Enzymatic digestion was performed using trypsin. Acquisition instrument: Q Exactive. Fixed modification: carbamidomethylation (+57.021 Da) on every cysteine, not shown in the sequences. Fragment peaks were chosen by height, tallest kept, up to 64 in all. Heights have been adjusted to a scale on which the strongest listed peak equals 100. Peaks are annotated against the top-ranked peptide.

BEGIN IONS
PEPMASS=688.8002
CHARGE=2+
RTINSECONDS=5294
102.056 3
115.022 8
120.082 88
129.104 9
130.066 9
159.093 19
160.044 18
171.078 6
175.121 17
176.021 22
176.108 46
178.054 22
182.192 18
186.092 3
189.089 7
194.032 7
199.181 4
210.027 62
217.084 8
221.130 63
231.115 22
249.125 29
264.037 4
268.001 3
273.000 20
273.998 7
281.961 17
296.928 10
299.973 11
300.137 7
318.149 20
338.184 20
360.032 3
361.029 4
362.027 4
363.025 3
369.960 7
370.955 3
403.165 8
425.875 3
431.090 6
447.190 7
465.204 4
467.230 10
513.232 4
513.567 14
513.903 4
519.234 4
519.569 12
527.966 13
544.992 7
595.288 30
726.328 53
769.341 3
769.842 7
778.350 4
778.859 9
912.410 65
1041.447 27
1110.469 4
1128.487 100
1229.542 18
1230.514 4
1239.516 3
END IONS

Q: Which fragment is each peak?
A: y1 +R 175.121, y2 +Y 338.184, y3 +E 467.230, y4 +Q 595.288, y5 +M 726.328, y6 +W 912.410, y7 +E 1041.447, y8 +S 1128.487, y9 +T 1229.542, b2 +FT 249.125, b4 +SE 465.204, y8-H2O 1110.469, b2-H2O 231.115, b3-H2O 318.149, b4-H2O 447.190, a2 221.130, int(TS-H2O) 171.078, int(TS) 189.089, int(SE) 217.084, int(SEW) 403.165, imm(E) 102.056, imm(F) 120.082, imm(W) 159.093

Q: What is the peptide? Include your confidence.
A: FTSEWMQEYR (0.99)

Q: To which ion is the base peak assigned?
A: Peak at m/z 1128.487, assigned y8: the last 8 residues (SEWMQEYR), charge 1+.

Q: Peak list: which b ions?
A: b2 and b4.